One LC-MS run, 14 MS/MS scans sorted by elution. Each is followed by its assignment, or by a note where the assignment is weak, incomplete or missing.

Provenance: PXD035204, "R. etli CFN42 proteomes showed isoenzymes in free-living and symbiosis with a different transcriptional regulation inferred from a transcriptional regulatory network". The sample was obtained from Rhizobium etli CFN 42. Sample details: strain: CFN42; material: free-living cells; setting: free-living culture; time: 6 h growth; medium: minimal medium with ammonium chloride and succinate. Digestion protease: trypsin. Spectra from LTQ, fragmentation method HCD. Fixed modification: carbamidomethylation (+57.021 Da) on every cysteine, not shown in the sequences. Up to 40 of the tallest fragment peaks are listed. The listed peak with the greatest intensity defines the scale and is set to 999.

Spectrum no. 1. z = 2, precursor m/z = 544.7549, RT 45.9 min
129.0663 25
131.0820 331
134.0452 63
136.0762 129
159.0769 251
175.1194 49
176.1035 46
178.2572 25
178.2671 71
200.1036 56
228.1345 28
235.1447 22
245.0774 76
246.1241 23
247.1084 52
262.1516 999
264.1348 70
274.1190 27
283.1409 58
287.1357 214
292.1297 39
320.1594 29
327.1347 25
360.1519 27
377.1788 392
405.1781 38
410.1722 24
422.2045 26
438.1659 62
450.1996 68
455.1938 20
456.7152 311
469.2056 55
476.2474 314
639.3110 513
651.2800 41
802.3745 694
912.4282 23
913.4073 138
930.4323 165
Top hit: SAQYYVN[Deamidated]SR
How sure: 90%
Stretches of unproven order: S1-A2
Fragment annotation:
129.0663 25 ?
131.0820 331 a2
134.0452 63 ?
136.0762 129 Y immonium
159.0769 251 b2
175.1194 49 y1
176.1035 46 ?
178.2572 25 ?
178.2671 71 ?
200.1036 56 AQ internal
228.1345 28 ?
235.1447 22 ?
245.0774 76 ?
246.1241 23 ?
247.1084 52 ?
262.1516 999 y2
264.1348 70 QY-CO internal
274.1190 27 ?
283.1409 58 ?
287.1357 214 b3
292.1297 39 QY internal
320.1594 29 y5++
327.1347 25 YY internal
360.1519 27 y3-NH3
377.1788 392 y3
405.1781 38 ?
410.1722 24 ?
422.2045 26 a4
438.1659 62 ?
450.1996 68 b4
455.1938 20 QYY internal
456.7152 311 y7-H2O++
469.2056 55 ?
476.2474 314 y4
639.3110 513 y5
651.2800 41 ?
802.3745 694 y6
912.4282 23 y7-H2O
913.4073 138 y7-NH3
930.4323 165 y7

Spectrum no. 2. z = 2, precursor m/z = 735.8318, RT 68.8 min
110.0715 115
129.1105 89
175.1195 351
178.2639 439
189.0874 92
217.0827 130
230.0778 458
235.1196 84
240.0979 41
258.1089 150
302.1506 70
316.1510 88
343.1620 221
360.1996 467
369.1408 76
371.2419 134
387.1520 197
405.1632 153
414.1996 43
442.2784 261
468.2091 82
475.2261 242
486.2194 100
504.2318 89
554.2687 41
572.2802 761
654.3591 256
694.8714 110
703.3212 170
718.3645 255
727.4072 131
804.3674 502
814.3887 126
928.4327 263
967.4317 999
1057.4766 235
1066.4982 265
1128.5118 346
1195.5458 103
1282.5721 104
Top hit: TSSEVYTMPN[Deamidated]GQR
How sure: 98%
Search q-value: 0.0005
Stretches of unproven order: T1-S2, G11-Q12
Fragment annotation:
110.0715 115 ?
129.1105 89 ?
175.1195 351 y1
178.2639 439 ?
189.0874 92 b2
217.0827 130 SE internal
230.0778 458 ?
235.1196 84 ?
240.0979 41 ?
258.1089 150 b3-H2O
302.1506 70 ?
316.1510 88 SEV internal
343.1620 221 ?
360.1996 467 y3
369.1408 76 ?
371.2419 134 ?
387.1520 197 b4-H2O
405.1632 153 b4
414.1996 43 ?
442.2784 261 ?
468.2091 82 ?
475.2261 242 y4
486.2194 100 b5-H2O
504.2318 89 b5
554.2687 41 ?
572.2802 761 y5
654.3591 256 ?
694.8714 110 ?
703.3212 170 y6
718.3645 255 ?
727.4072 131 ?
804.3674 502 y7
814.3887 126 ?
928.4327 263 ?
967.4317 999 y8
1057.4766 235 ?
1066.4982 265 y9
1128.5118 346 ?
1195.5458 103 y10
1282.5721 104 y11

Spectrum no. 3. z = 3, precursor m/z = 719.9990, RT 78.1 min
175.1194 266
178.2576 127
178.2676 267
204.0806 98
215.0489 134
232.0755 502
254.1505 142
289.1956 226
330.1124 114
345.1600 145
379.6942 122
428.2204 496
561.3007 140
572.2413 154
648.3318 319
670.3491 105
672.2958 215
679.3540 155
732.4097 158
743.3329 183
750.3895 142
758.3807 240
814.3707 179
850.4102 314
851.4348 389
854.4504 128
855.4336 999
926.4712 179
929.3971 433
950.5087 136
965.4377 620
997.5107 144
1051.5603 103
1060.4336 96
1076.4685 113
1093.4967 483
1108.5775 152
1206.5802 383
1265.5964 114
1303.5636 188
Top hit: RDDDAVAADMTAAPPAASQQ[Deamidated]R
How sure: 55%
Not ruled out: RDDDAVAADMTAAPPAASQ[Deamidated]QR (35%)
Positional isomers that this scan does not fully resolve.
Fragment annotation for the leading candidate:
175.1194 266 y1
178.2576 127 ?
178.2676 267 ?
204.0806 98 ?
215.0489 134 ?
232.0755 502 ?
254.1505 142 ?
289.1956 226 ?
330.1124 114 ?
345.1600 145 ?
379.6942 122 y7++
428.2204 496 y8++
561.3007 140 ?
572.2413 154 b11-H2O++
648.3318 319 ?
670.3491 105 ?
672.2958 215 b6
679.3540 155 ?
732.4097 158 ?
743.3329 183 b7
750.3895 142 ?
758.3807 240 y7
814.3707 179 b8
850.4102 314 ?
851.4348 389 ?
854.4504 128 ?
855.4336 999 y8
926.4712 179 y9
929.3971 433 b9
950.5087 136 ?
965.4377 620 ?
997.5107 144 y10
1051.5603 103 ?
1060.4336 96 b10
1076.4685 113 ?
1093.4967 483 ?
1108.5775 152 ?
1206.5802 383 ?
1265.5964 114 ?
1303.5636 188 b13

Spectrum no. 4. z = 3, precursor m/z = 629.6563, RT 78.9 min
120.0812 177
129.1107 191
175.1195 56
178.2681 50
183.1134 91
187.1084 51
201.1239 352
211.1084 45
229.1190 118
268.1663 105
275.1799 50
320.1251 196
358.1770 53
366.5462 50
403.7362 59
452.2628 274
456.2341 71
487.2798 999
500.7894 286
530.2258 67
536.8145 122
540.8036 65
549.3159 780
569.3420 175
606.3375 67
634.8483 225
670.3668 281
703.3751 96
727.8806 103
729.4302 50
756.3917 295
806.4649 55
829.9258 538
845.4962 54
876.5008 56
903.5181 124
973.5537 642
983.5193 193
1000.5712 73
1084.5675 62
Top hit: EVFGDAGNPPPPSPPRPR
How sure: 99%
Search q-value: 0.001
Stretches of unproven order: E1-V2, P12-P17
Fragment annotation:
120.0812 177 F immonium
129.1107 191 ?
175.1195 56 y1
178.2681 50 ?
183.1134 91 ?
187.1084 51 ?
201.1239 352 a2
211.1084 45 b2-H2O
229.1190 118 b2
268.1663 105 ?
275.1799 50 ?
320.1251 196 FGD internal
358.1770 53 b3-H2O
366.5462 50 ?
403.7362 59 y7++
452.2628 274 y8++
456.2341 71 ?
487.2798 999 ?
500.7894 286 y9++
530.2258 67 b5-H2O
536.8145 122 ?
540.8036 65 y10-NH3++
549.3159 780 y10++
569.3420 175 ?
606.3375 67 y11++
634.8483 225 y12++
670.3668 281 y13++
703.3751 96 ?
727.8806 103 y14++
729.4302 50 ?
756.3917 295 y15++
806.4649 55 y7
829.9258 538 y16++
845.4962 54 ?
876.5008 56 ?
903.5181 124 y8
973.5537 642 ?
983.5193 193 ?
1000.5712 73 y9
1084.5675 62 ?

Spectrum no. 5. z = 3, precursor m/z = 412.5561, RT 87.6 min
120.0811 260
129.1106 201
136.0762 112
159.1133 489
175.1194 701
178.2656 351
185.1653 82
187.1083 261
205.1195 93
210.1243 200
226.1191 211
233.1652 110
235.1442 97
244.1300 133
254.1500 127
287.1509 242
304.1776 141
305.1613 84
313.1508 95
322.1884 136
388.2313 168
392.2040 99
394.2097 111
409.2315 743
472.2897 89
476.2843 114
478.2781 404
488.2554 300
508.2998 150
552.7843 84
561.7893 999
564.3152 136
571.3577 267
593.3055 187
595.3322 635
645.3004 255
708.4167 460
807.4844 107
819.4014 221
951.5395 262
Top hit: LFRPEN[Deamidated]GVFR
How sure: 99%
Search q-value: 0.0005
Stretches of unproven order: P4-E5, G7-V8
Fragment annotation:
120.0811 260 F immonium
129.1106 201 ?
136.0762 112 ?
159.1133 489 ?
175.1194 701 y1
178.2656 351 ?
185.1653 82 ?
187.1083 261 ?
205.1195 93 ?
210.1243 200 ?
226.1191 211 ?
233.1652 110 a2
235.1442 97 ?
244.1300 133 ?
254.1500 127 ?
287.1509 242 ?
304.1776 141 y2-H2O
305.1613 84 y2-NH3
313.1508 95 ?
322.1884 136 y2
388.2313 168 ?
392.2040 99 ?
394.2097 111 ?
409.2315 743 ?
472.2897 89 ?
476.2843 114 ?
478.2781 404 y4
488.2554 300 y8++
508.2998 150 ?
552.7843 84 y9-H2O++
561.7893 999 y9++
564.3152 136 ?
571.3577 267 ?
593.3055 187 y5
595.3322 635 ?
645.3004 255 ?
708.4167 460 ?
807.4844 107 ?
819.4014 221 y7
951.5395 262 ?

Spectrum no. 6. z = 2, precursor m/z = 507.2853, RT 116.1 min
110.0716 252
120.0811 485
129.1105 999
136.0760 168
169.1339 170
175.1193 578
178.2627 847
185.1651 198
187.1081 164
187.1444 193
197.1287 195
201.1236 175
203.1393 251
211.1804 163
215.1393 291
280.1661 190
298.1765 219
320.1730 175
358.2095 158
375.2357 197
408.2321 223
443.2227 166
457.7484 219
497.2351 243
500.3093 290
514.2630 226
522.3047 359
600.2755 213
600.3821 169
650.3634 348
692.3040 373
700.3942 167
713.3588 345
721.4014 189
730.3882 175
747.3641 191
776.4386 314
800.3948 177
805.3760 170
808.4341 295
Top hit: ASNIGAPVTLA
How sure: 60%
Not ruled out: something unlisted (40%)
Fragment annotation:
110.0716 252 ?
120.0811 485 ?
129.1105 999 ?
136.0760 168 ?
169.1339 170 ?
175.1193 578 ?
178.2627 847 ?
185.1651 198 ?
187.1081 164 ?
187.1444 193 ?
197.1287 195 ?
201.1236 175 ?
203.1393 251 y2
211.1804 163 ?
215.1393 291 ?
280.1661 190 ?
298.1765 219 ?
320.1730 175 ?
358.2095 158 ?
375.2357 197 ?
408.2321 223 ?
443.2227 166 b5
457.7484 219 ?
497.2351 243 b6-NH3
500.3093 290 y5
514.2630 226 b6
522.3047 359 ?
600.2755 213 ?
600.3821 169 ?
650.3634 348 ?
692.3040 373 ?
700.3942 167 ?
713.3588 345 ?
721.4014 189 ?
730.3882 175 ?
747.3641 191 ?
776.4386 314 ?
800.3948 177 ?
805.3760 170 ?
808.4341 295 ?

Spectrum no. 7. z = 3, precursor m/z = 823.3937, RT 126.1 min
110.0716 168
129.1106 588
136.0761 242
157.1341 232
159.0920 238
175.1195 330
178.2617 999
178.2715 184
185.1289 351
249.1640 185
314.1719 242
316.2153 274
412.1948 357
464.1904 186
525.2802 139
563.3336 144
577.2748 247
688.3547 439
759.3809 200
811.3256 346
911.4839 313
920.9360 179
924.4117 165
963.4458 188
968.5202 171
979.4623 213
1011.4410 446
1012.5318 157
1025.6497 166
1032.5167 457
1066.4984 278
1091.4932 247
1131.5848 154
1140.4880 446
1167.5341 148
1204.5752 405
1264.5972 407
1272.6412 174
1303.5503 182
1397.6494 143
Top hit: LAEWQPNHDLPTSGYAYLHQQ
How sure: 99%
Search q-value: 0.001
Termini: one end was not made by the enzyme
Stretches of unproven order: L1-A2, W4-Q5, P6-D9, P11-T12, G14-Y15, A16-Y17, H19-Q21
Fragment annotation:
110.0716 168 H immonium
129.1106 588 ?
136.0761 242 Y immonium
157.1341 232 a2
159.0920 238 W immonium
175.1195 330 ?
178.2617 999 ?
178.2715 184 ?
185.1289 351 b2
249.1640 185 ?
314.1719 242 b3
316.2153 274 ?
412.1948 357 y3
464.1904 186 PNHD internal
525.2802 139 y4
563.3336 144 ?
577.2748 247 PNHDL internal
688.3547 439 ?
759.3809 200 y6
811.3256 346 ?
911.4839 313 ?
920.9360 179 y16++
924.4117 165 ?
963.4458 188 b17-H2O++
968.5202 171 ?
979.4623 213 y8
1011.4410 446 ?
1012.5318 157 ?
1025.6497 166 ?
1032.5167 457 ?
1066.4984 278 y9
1091.4932 247 b9
1131.5848 154 ?
1140.4880 446 ?
1167.5341 148 ?
1204.5752 405 b10
1264.5972 407 y11
1272.6412 174 ?
1303.5503 182 ?
1397.6494 143 ?

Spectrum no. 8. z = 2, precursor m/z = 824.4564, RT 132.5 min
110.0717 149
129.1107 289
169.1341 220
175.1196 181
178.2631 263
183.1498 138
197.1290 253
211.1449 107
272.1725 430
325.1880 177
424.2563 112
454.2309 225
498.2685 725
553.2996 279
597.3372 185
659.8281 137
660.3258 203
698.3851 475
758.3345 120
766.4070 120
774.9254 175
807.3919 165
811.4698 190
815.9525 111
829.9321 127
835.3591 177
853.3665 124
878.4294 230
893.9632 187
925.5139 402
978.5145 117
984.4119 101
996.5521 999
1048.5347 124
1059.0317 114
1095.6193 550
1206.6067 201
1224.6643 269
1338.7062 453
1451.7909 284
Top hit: VPLNQ[Deamidated]VANITVPEPR
How sure: 99%
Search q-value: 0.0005
Stretches of unproven order: P12-E13
Fragment annotation:
110.0717 149 ?
129.1107 289 ?
169.1341 220 a2
175.1196 181 y1
178.2631 263 ?
183.1498 138 PL-CO internal
197.1290 253 b2
211.1449 107 PL internal
272.1725 430 y2
325.1880 177 PLN internal
424.2563 112 b4
454.2309 225 PLNQ[Deamidated] internal
498.2685 725 y4
553.2996 279 b5
597.3372 185 y5
659.8281 137 ?
660.3258 203 ?
698.3851 475 y6
758.3345 120 ?
766.4070 120 y14-NH3++
774.9254 175 y14++
807.3919 165 ?
811.4698 190 y7
815.9525 111 p-NH3++
829.9321 127 ?
835.3591 177 ?
853.3665 124 ?
878.4294 230 ?
893.9632 187 ?
925.5139 402 y8
978.5145 117 ?
984.4119 101 ?
996.5521 999 y9
1048.5347 124 ?
1059.0317 114 ?
1095.6193 550 y10
1206.6067 201 ?
1224.6643 269 y11
1338.7062 453 y12
1451.7909 284 y13

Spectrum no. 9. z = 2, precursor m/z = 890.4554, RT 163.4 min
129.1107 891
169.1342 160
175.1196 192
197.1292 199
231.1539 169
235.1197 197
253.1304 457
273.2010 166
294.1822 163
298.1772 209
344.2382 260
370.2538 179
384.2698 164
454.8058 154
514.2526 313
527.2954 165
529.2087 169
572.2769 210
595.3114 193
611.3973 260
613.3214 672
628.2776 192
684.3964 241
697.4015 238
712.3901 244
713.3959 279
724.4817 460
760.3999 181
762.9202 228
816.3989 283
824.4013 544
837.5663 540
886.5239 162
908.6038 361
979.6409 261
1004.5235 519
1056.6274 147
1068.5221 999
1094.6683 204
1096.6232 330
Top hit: VPTLSDVPFPVVM[Oxidation]EPH
How sure: 99%
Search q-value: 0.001
Termini: one end was not made by the enzyme
Stretches of unproven order: V1-P2, L4-D6, P8-F9, P10-V11, M13-E14, P15-H16
Fragment annotation:
129.1107 891 ?
169.1342 160 a2
175.1196 192 ?
197.1292 199 b2
231.1539 169 ?
235.1197 197 y2-H2O
253.1304 457 y2
273.2010 166 ?
294.1822 163 ?
298.1772 209 b3
344.2382 260 ?
370.2538 179 ?
384.2698 164 ?
454.8058 154 ?
514.2526 313 PTLSD internal
527.2954 165 ?
529.2087 169 y4
572.2769 210 PVVM[Oxidation]E internal
595.3114 193 b6-H2O
611.3973 260 ?
613.3214 672 b6
628.2776 192 y5
684.3964 241 a7
697.4015 238 ?
712.3901 244 b7
713.3959 279 ?
724.4817 460 ?
760.3999 181 y7-CH4SO
762.9202 228 ?
816.3989 283 ?
824.4013 544 y7
837.5663 540 ?
886.5239 162 ?
908.6038 361 ?
979.6409 261 ?
1004.5235 519 y9-CH4SO
1056.6274 147 ?
1068.5221 999 y9
1094.6683 204 ?
1096.6232 330 ?

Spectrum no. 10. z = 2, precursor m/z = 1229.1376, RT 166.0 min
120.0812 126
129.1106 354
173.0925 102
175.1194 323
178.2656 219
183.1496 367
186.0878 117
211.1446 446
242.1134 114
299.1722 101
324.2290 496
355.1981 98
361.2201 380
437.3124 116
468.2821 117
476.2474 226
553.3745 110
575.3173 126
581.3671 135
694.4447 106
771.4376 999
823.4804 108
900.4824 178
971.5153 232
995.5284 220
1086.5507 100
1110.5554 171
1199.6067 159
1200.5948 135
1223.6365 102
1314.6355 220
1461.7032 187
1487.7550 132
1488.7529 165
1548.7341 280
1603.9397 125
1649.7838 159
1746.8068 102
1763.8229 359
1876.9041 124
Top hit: TGVPILLNTSFNNN[Deamidated]AEPVVDSVR
How sure: 85%
Not ruled out: TGVPILLNTSFN[Deamidated]NNAEPVVDSVR (10%)
Positional isomers that this scan does not fully resolve.
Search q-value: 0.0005
Stretches of unproven order: T1-P4, P17-V18, S21-V22
Fragment annotation for the leading candidate:
120.0812 126 F immonium
129.1106 354 ?
173.0925 102 ?
175.1194 323 y1
178.2656 219 ?
183.1496 367 PI-CO internal
186.0878 117 ?
211.1446 446 PI internal
242.1134 114 ?
299.1722 101 ?
324.2290 496 PIL internal
355.1981 98 b4
361.2201 380 y3
437.3124 116 PILL internal
468.2821 117 b5
476.2474 226 y4
553.3745 110 a6
575.3173 126 y5
581.3671 135 b6
694.4447 106 b7
771.4376 999 y7
823.4804 108 ?
900.4824 178 y8
971.5153 232 y9
995.5284 220 ?
1086.5507 100 y10
1110.5554 171 ?
1199.6067 159 ?
1200.5948 135 y11
1223.6365 102 ?
1314.6355 220 y12
1461.7032 187 y13
1487.7550 132 ?
1488.7529 165 ?
1548.7341 280 y14
1603.9397 125 ?
1649.7838 159 y15
1746.8068 102 y16-NH3
1763.8229 359 y16
1876.9041 124 y17

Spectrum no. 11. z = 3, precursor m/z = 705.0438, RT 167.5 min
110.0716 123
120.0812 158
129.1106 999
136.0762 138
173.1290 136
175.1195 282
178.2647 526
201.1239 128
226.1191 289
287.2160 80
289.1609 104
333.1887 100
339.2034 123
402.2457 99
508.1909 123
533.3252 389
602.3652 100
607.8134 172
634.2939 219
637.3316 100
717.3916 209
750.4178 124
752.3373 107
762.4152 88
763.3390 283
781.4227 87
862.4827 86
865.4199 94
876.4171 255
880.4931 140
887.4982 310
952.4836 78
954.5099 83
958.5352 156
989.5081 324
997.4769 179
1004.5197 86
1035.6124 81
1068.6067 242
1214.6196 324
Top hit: TVAQNIATVPQLLEWDSAR as its M+1 isotope
How sure: 90%
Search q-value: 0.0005
Stretches of unproven order: T1-V2, A3-V9, P10-Q11, W15-D16, S17-A18
Fragment annotation:
110.0716 123 ?
120.0812 158 ?
129.1106 999 ?
136.0762 138 ?
173.1290 136 a2
175.1195 282 y1
178.2647 526 ?
201.1239 128 b2
226.1191 289 ?
287.2160 80 ?
289.1609 104 ?
333.1887 100 y3
339.2034 123 PQL internal
402.2457 99 ?
508.1909 123 ?
533.3252 389 ?
602.3652 100 ?
607.8134 172 y10++
634.2939 219 y5
637.3316 100 ?
717.3916 209 ?
750.4178 124 ?
752.3373 107 ?
762.4152 88 ?
763.3390 283 y6
781.4227 87 b8-H2O
862.4827 86 ?
865.4199 94 ?
876.4171 255 y7
880.4931 140 b9-H2O
887.4982 310 ?
952.4836 78 ?
954.5099 83 ?
958.5352 156 ?
989.5081 324 y8
997.4769 179 ?
1004.5197 86 ?
1035.6124 81 ?
1068.6067 242 ?
1214.6196 324 y10

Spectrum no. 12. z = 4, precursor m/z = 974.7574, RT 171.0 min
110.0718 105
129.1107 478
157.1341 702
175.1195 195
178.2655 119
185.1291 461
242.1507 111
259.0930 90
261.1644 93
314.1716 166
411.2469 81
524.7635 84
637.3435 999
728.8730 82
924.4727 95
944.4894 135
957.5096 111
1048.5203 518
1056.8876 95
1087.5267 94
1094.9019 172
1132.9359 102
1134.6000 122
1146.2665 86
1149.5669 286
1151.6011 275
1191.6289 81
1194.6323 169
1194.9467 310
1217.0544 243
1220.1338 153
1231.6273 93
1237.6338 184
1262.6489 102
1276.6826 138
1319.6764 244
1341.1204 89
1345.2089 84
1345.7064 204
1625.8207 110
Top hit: ALEEGIDDILHHLGNGPLIFNLGHGITPQADPEHVR as its M+1 isotope
How sure: 99%
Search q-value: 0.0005
Stretches of unproven order: A1-L2, G5-I6, D7-H11, G14-N15, G16-L22, P28-D31, P32-E33, H34-V35
Fragment annotation:
110.0718 105 H immonium
129.1107 478 ?
157.1341 702 a2
175.1195 195 y1
178.2655 119 ?
185.1291 461 b2
242.1507 111 ?
259.0930 90 EE internal
261.1644 93 ?
314.1716 166 b3
411.2469 81 y3
524.7635 84 y9++
637.3435 999 y5
728.8730 82 b13++
924.4727 95 ?
944.4894 135 ?
957.5096 111 ?
1048.5203 518 y9
1056.8876 95 ?
1087.5267 94 ?
1094.9019 172 y30+++
1132.9359 102 ?
1134.6000 122 y21++
1146.2665 86 ?
1149.5669 286 y10
1151.6011 275 y32+++
1191.6289 81 b22++
1194.6323 169 ?
1194.9467 310 ?
1217.0544 243 ?
1220.1338 153 b23++
1231.6273 93 ?
1237.6338 184 y34+++
1262.6489 102 y11
1276.6826 138 y24++
1319.6764 244 y12
1341.1204 89 ?
1345.2089 84 y25++
1345.7064 204 y25++ isotope
1625.8207 110 ?

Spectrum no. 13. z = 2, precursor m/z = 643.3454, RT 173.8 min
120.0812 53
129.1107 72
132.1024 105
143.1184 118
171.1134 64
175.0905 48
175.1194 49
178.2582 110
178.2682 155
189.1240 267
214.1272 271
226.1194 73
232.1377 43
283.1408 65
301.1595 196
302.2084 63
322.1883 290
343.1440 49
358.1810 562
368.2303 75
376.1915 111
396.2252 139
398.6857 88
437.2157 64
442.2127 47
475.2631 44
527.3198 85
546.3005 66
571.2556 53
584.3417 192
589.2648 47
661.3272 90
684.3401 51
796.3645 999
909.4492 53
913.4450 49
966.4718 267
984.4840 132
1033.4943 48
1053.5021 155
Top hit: AMGTVEIGPGALGL
How sure: 99%
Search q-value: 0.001
Termini: one end was not made by the enzyme
Stretches of unproven order: A1-E6, P9-G10
Fragment annotation:
120.0812 53 ?
129.1107 72 ?
132.1024 105 y1
143.1184 118 ?
171.1134 64 y2-H2O
175.0905 48 a2
175.1194 49 ?
178.2582 110 ?
178.2682 155 ?
189.1240 267 y2
214.1272 271 ?
226.1194 73 PGA internal
232.1377 43 ?
283.1408 65 GPGA internal
301.1595 196 ?
302.2084 63 y3
322.1883 290 ?
343.1440 49 b4-H2O
358.1810 562 ?
368.2303 75 ?
376.1915 111 ?
396.2252 139 PGALG internal
398.6857 88 ?
437.2157 64 ?
442.2127 47 b5-H2O
475.2631 44 ?
527.3198 85 y6
546.3005 66 ?
571.2556 53 b6-H2O
584.3417 192 y7
589.2648 47 b6
661.3272 90 ?
684.3401 51 b7-H2O
796.3645 999 ?
909.4492 53 ?
913.4450 49 b10
966.4718 267 b11-H2O
984.4840 132 b11
1033.4943 48 ?
1053.5021 155 ?

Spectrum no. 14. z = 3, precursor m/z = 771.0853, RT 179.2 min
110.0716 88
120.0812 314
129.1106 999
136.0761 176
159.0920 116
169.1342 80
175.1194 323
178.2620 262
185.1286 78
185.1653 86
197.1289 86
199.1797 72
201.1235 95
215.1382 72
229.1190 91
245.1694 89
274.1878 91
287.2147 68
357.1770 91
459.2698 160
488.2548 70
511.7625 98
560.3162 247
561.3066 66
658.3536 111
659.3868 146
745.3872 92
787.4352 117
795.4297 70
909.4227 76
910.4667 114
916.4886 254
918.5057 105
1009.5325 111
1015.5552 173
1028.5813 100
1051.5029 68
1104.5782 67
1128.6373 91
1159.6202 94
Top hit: AAPVSGADEIASLLVEQVTGQVR as its M+1 isotope
How sure: 90%
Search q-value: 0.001
Stretches of unproven order: A1-L13, G20-Q21
Fragment annotation:
110.0716 88 ?
120.0812 314 ?
129.1106 999 ?
136.0761 176 ?
159.0920 116 ?
169.1342 80 ?
175.1194 323 y1
178.2620 262 ?
185.1286 78 ?
185.1653 86 ?
197.1289 86 ?
199.1797 72 ?
201.1235 95 ?
215.1382 72 ?
229.1190 91 ?
245.1694 89 ?
274.1878 91 y2
287.2147 68 ?
357.1770 91 VEQ internal
459.2698 160 y4
488.2548 70 ?
511.7625 98 ?
560.3162 247 y5
561.3066 66 ?
658.3536 111 ?
659.3868 146 y6
745.3872 92 ?
787.4352 117 y7
795.4297 70 ?
909.4227 76 ?
910.4667 114 ?
916.4886 254 y8
918.5057 105 ?
1009.5325 111 ?
1015.5552 173 y9
1028.5813 100 ?
1051.5029 68 b12-H2O
1104.5782 67 ?
1128.6373 91 y10
1159.6202 94 ?